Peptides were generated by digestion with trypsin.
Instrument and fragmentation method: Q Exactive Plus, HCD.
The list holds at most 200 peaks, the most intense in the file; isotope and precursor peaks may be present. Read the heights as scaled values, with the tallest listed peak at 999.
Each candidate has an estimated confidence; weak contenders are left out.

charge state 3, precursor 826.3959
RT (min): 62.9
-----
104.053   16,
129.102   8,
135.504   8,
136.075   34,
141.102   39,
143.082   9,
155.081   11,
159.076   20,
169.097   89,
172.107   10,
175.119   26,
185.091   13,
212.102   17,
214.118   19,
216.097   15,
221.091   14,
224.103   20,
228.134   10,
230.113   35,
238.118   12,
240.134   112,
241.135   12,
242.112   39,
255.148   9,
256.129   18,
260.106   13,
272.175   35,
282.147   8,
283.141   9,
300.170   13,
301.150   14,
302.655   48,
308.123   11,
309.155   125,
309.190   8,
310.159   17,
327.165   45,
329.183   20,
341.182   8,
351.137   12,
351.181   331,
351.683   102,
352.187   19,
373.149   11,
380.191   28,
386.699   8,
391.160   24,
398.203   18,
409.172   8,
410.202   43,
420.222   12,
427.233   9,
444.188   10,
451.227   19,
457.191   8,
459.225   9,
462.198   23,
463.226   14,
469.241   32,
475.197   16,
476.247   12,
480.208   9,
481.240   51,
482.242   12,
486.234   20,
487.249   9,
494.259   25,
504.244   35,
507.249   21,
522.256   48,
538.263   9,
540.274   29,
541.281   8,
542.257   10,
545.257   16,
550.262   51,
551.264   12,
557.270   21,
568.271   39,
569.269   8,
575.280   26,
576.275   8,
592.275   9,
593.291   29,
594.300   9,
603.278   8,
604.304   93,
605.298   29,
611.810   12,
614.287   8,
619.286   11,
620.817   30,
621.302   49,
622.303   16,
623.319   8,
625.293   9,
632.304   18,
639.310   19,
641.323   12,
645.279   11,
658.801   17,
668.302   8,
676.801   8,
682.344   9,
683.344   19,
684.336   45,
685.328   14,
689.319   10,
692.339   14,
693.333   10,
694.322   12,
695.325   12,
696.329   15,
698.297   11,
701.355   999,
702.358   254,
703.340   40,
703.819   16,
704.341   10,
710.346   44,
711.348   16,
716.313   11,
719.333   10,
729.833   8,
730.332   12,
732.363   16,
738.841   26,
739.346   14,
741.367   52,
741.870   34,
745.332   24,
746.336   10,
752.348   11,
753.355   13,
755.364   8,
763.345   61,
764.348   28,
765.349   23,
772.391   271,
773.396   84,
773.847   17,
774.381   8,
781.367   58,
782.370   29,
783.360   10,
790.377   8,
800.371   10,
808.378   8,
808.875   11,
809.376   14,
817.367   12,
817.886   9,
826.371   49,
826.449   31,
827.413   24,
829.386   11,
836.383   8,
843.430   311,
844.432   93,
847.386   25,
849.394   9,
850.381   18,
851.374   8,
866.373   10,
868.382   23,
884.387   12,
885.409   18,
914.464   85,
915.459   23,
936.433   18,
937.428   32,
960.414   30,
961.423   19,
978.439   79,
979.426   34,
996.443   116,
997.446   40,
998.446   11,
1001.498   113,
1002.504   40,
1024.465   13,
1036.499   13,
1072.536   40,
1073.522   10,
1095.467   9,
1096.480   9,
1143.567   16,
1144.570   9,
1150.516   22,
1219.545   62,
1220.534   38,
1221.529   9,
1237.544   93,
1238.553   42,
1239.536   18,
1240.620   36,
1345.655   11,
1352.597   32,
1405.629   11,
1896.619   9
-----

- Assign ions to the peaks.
  y1 +R 175.12
y4 +GTS 420.22
y5 +S 507.25
y6 +P 604.30
y6 2+ 302.66
y7 +P 701.36
y7 2+ 351.18
y8 +A 772.39
y8 2+ 386.70
y9 +A 843.43
y10 +A 914.46
y11 +S 1001.50
y12 +A 1072.54
y13 +A 1143.57
y14 +P 1240.62
y14 2+ 620.82
y17 2+ +PGS 741.37
b2 +YG 221.09
b3 +S 308.12
b4 +T 409.17
b5 +I 522.26
b6 +A 593.29
b9 +GMS 868.38
b10 +Q 996.44
b12 +PG 1150.52
b13 +S 1237.54
b15 +PA 1405.63
y7-H2O 683.34
y7-NH3 684.34
y8-NH3 755.36
y14-H2O 2+ 611.81
y17-H2O 2+ 732.36
b4-H2O 391.16
b5-H2O 504.24
b6-H2O 575.28
b7-H2O 632.30
b8-H2O 763.35
b9-H2O 850.38
b10-H2O 978.44
b10-NH3 979.43
b13-H2O 1219.55
a5 494.26
PA-CO internal 141.10
AA internal 143.08
PG internal 155.08
AS internal 159.08
PA internal 169.10
SP internal 185.09
AAS-H2O internal 212.10
AAA internal 214.12
SQ internal 216.10
PGS-H2O internal 224.10
AAS internal 230.11
SPA-H2O internal 238.12
PAA internal 240.13
PGS internal 242.11
SPA internal 256.13
AGM internal 260.11
QPG internal 283.14
AASA internal 301.15
SPAA internal 327.17
PAASA internal 398.20
PGSPA internal 410.20
MSQP internal 444.19
PAASAA internal 469.24
PGSPAA internal 481.24
immonium M 104.05
immonium Y 136.08
PAA internal isotope 241.14
y7 2+ isotope 351.68
y7 2+ 2nd isotope 352.19
PGSPAA internal isotope 482.24
y7 isotope 702.36
y17 2+ isotope 741.87
b8-H2O isotope 764.35
b8-H2O 2nd isotope 765.35
y8 isotope 773.40
y9 isotope 844.43
b10 isotope 997.45
b10 2nd isotope 998.45
y11 isotope 1002.50
y13 isotope 1144.57
b13 isotope 1238.55

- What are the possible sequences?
  YGSTIAGMSQPGSPAASAAAPPSGTSR (99%)